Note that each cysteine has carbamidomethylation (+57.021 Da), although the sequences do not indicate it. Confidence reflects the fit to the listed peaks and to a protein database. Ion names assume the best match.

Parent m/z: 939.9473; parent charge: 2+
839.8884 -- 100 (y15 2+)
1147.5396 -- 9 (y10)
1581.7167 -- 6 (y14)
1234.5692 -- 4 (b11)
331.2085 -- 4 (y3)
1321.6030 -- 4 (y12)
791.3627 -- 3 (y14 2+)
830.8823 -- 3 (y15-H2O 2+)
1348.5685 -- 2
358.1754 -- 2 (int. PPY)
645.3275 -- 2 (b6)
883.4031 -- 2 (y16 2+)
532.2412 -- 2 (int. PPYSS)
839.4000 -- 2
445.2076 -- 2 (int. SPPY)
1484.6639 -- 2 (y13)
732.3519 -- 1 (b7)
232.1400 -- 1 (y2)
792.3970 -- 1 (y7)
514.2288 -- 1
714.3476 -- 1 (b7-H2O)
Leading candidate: LSPPYSSPQ(+0.98)EFAQDVGR
Reliability: very likely, 95%
Not ruled out: none found
Modifications: deamidation on Q9; Mass error: +0.3 ppm; Intensity explained: 97%; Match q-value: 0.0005; Protein match: Transcription intermediary factor 1-beta (TRIM28, Q13263); Observed mass: 1877.880 Da

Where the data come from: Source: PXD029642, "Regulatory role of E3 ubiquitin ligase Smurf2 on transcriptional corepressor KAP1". Sample source (organism): Homo sapiens. Experimental condition: strain: HEK293T; material: cells; genotype: FLAG-KAP1 overexpression. Proteins were cut into peptides with trypsin. Peptides were fragmented with HCD and the spectra were recorded on Q Exactive.